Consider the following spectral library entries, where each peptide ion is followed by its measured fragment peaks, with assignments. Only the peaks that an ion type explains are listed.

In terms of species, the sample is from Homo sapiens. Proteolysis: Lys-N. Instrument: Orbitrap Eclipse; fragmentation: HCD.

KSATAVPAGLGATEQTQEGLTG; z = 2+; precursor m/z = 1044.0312
177.087 9 y2+
226.117 5 internal PAG
230.113 5 internal QT
287.171 4 b3+
315.129 4 internal QEG
331.159 6 internal SATA
388.220 5 b4+
459.250 11 b5+
530.329 19 a6+
540.312 25 b6-H2O+
558.322 100 b6+
655.384 5 b7+
705.339 6 y7+
726.410 6 b8+
870.925 5 b18++
896.514 22 b10+
899.437 5 b19++
1024.576 9 b12+
1125.639 7 b13+
1254.671 11 b14+
1382.733 8 b15+
1483.788 6 b16+
1511.730 7 y16-H2O+
1529.733 27 y16+
1611.819 6 b17+
Confidence: secure

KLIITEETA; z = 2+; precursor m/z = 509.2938
191.102 100 y2+
242.186 18 b2+
337.259 19 b3-H2O+
355.270 44 b3+
360.142 40 internal TEE
456.253 24 b8-NH3++
468.353 60 b4+
551.393 22 b5-H2O+
569.404 22 b5+
698.439 57 b6+
827.480 98 b7+
928.531 20 b8+
Confidence: secure